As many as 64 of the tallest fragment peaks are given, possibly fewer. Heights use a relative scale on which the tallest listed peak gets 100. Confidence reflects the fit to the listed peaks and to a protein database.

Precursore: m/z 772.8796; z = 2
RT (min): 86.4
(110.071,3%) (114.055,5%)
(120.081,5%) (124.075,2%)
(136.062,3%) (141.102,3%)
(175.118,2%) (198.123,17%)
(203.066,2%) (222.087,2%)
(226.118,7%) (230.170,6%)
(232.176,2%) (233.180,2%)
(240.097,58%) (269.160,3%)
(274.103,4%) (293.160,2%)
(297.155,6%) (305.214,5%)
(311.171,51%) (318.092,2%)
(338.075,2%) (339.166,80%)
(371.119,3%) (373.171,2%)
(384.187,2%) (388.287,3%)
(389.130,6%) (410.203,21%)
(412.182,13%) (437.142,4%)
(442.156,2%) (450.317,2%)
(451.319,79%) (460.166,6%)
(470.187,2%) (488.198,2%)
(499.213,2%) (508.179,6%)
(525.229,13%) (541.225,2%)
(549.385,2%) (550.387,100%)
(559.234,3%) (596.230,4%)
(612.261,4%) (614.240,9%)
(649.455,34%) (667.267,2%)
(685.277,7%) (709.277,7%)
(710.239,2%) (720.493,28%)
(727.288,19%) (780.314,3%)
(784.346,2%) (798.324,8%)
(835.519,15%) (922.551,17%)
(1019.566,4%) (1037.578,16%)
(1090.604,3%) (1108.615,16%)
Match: (+42.01)-AGS(+79.97)VADSDAVVK(+304.21)
Match confidence: 99%
Modifications: acetylation on the N-terminus, phosphorylation on S3 and a TMTpro tag on K12
Elemental formula: C56[13C]7H107N14[15N]2O26P
Precursor mass error: -0.6 ppm
Matched intensity: 74%
Backbone bonds with an ion: 10 of 11
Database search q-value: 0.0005
From protein: Galectin (Lgalsl, B4F7A3)
Observed mass: 1543.745 Da
Order not shown by the fragments: G2-S3
Ions assigned: b1 = 114.055 | int DS = 203.066 | b3-H3PO4 = 240.097 | int ADS = 274.103 | cleaved tag = 305.214 | int DSD = 318.092 | b3 = 338.075 | b4-H3PO4 = 339.166 | int VADS = 373.171 | int ADSD = 389.130 | b5-H3PO4 = 410.203 | b4 = 437.142 | y1 = 451.319 | b5 = 508.179 | b6-H3PO4 = 525.229 | y2 = 550.387 | b7-H3PO4 = 612.261 | y3 = 649.455 | b7 = 710.239 | y4 = 720.493 | b8-H3PO4 = 727.288 | b9-H3PO4 = 798.324 | y5 = 835.519 | y6 = 922.551 | y7-H2O = 1019.566 | y7 = 1037.578 | y8-H2O = 1090.604 | y8 = 1108.615

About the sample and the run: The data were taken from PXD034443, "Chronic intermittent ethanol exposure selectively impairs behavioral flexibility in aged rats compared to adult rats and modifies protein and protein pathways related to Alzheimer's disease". The biological material was derived from Rattus norvegicus. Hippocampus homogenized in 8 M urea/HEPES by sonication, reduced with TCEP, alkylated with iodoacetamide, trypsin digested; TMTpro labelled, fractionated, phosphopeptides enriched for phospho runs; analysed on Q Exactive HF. Sample details: material: hippocampus; time: aged (70 weeks old at start); extract: phosphopeptide enrichment; tmt mix: ethanol gavage and water gavage rats; fraction: 11. Digestion protease: trypsin. Measurements were performed with Q Exactive HF as the instrument.